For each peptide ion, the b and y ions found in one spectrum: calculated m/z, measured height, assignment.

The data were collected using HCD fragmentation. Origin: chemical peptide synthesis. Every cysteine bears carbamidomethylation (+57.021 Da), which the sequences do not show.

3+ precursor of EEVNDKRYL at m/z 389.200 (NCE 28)
808.431 | 10.0% <y6>
694.388 | 18.0% <y5>
579.361 | 19.0% <y4>
518.775 | 12.0% <y8++>
517.749 | 2.0% <b8++>
454.253 | 75.0% <y7++>
451.266 | 16.0% <y3>
404.719 | 100.0% <y6++>
347.698 | 23.0% <y5++>
295.165 | 3.0% <y2>
290.184 | 9.0% <y4++>
132.102 | 4.0% <y1>

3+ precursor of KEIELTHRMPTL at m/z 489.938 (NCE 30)
1097.577 | 8.3% <y9>
968.535 | 8.3% <y8>
855.451 | 22.2% <y7>
754.403 | 47.2% <y6>
714.403 | 5.6% <b6>
670.356 | 100.0% <y11++>
668.856 | 44.4% <b11++>
618.332 | 19.4% <b10++>
617.344 | 36.1% <y5>
613.356 | 19.4% <b5>
605.834 | 61.1% <y10++>
569.805 | 36.1% <b9++>
549.292 | 25.0% <y9++>
504.285 | 27.8% <b8++>
500.271 | 19.4% <b4>
484.771 | 22.2% <y8++>
461.243 | 11.1% <y4>
428.229 | 19.4% <y7++>
426.235 | 11.1% <b7++>
377.705 | 38.9% <y6++>
371.229 | 8.3% <b3>
330.202 | 30.6% <y3>
258.145 | 5.6% <b2>
233.150 | 16.7% <y2>
132.102 | 61.1% <y1>

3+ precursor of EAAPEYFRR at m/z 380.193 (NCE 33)
867.447 | 1.0% <y6>
770.394 | 4.0% <y5>
641.352 | 5.0% <y4>
505.264 | 6.0% <y8++>
478.288 | 3.0% <y3>
469.746 | 27.0% <y7++>
434.227 | 100.0% <y6++>
385.701 | 37.0% <y5++>
321.180 | 23.0% <y4++>
201.087 | 2.0% <b2>
175.119 | 15.0% <y1>

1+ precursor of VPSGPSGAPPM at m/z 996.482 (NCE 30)
897.413 | 4.0% <y10>
750.378 | 5.0% <b9>
713.329 | 4.0% <y8>
656.307 | 5.0% <y7>
653.325 | 82.0% <b8>
582.288 | 6.0% <b7>
525.267 | 2.0% <b6>
344.164 | 100.0% <y3>
341.182 | 3.0% <b4>
247.111 | 17.0% <y2>
197.128 | 2.0% <b2>

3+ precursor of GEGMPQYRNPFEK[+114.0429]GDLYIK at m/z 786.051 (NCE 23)
1105.520 | 2.0% <b18++>
1085.541 | 12.0% <y17++>
1079.573 | 4.0% <y8>
1057.030 | 2.0% <y16++>
1048.978 | 2.0% <b17++>
1033.452 | 4.0% <b9>
991.510 | 100.0% <y15++>
967.447 | 1.0% <b16++>
950.531 | 4.0% <y7>
942.984 | 3.0% <y14++>
910.905 | 1.0% <b15++>
878.954 | 4.0% <y13++>
824.880 | 2.0% <b13++>
797.423 | 3.0% <y12++>
719.372 | 1.0% <y11++>
708.393 | 5.0% <y6>
662.351 | 9.0% <y10++>
536.344 | 3.0% <y4>
423.260 | 1.0% <y3>
375.133 | 7.0% <b4>
260.197 | 2.0% <y2>
244.093 | 18.0% <b3>
187.071 | 5.0% <b2>
147.113 | 3.0% <y1>

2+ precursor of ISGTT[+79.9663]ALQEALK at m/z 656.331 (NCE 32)
1198.572 | 65.0% <y11>
1111.539 | 43.0% <y10>
953.470 | 28.0% <y8>
772.456 | 74.0% <y7>
701.419 | 100.0% <y6>
599.789 | 40.0% <y11++>
588.335 | 65.0% <y5>
460.277 | 32.0% <y4>
331.234 | 44.0% <y3>
260.197 | 37.0% <y2>
201.123 | 95.0% <b2>
147.113 | 82.0% <y1>

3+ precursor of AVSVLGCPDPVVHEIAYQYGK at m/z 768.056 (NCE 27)
1615.812 | 4.0% <y14>
1403.732 | 10.0% <y12>
1207.611 | 6.0% <y10>
1108.542 | 12.0% <y9>
1066.528 | 24.0% <y19++>
1023.012 | 7.0% <y18++>
973.477 | 62.0% <y17++>
971.483 | 5.0% <y8>
916.935 | 100.0% <y16++>
904.456 | 1.0% <b17++>
899.429 | 1.0% <b9>
888.425 | 27.0% <y15++>
842.441 | 6.0% <y7>
808.409 | 72.0% <y14++>
759.883 | 6.0% <y13++>
729.357 | 7.0% <y6>
702.370 | 40.0% <y12++>
687.349 | 2.0% <b7>
658.320 | 5.0% <y5>
604.309 | 2.0% <y10++>
554.775 | 1.0% <y9++>
527.319 | 1.0% <b6>
495.256 | 4.0% <y4>
470.297 | 7.0% <b5>
367.198 | 8.0% <y3>
357.213 | 15.0% <b4>
258.145 | 17.0% <b3>
204.134 | 4.0% <y2>
171.113 | 21.0% <b2>
147.113 | 3.0% <y1>

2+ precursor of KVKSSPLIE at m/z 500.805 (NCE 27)
872.509 | 8.0% <y8>
853.551 | 32.0% <b8>
773.440 | 9.0% <y7>
740.466 | 100.0% <b7>
627.382 | 3.0% <b6>
530.330 | 6.0% <b5>
471.281 | 5.0% <y4>
427.279 | 71.0% <b8++>
370.737 | 37.0% <b7++>
356.266 | 3.0% <b3>
314.195 | 3.0% <b6++>
261.145 | 47.0% <y2>
228.171 | 4.0% <b2>
148.060 | 31.0% <y1>

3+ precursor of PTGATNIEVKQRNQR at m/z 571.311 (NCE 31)
807.937 | 100.0% <y14++>
757.413 | 98.0% <y13++>
728.903 | 7.0% <y12++>
693.384 | 18.0% <y11++>
642.860 | 5.0% <y10++>
585.839 | 3.0% <y9++>
529.297 | 4.0% <y8++>
464.775 | 3.0% <y7++>
327.166 | 2.0% <b4>
256.129 | 3.0% <b3>
199.108 | 11.0% <b2>
175.119 | 3.0% <y1>

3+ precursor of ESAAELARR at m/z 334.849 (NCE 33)
715.421 | 2.0% <y6>
644.384 | 4.0% <y5>
515.341 | 7.0% <y4>
437.249 | 18.0% <y8++>
402.257 | 7.0% <y3>
393.733 | 61.0% <y7++>
358.214 | 100.0% <y6++>
331.220 | 2.0% <y2>
322.696 | 30.0% <y5++>
258.174 | 31.0% <y4++>
201.632 | 2.0% <y3++>
175.119 | 48.0% <y1>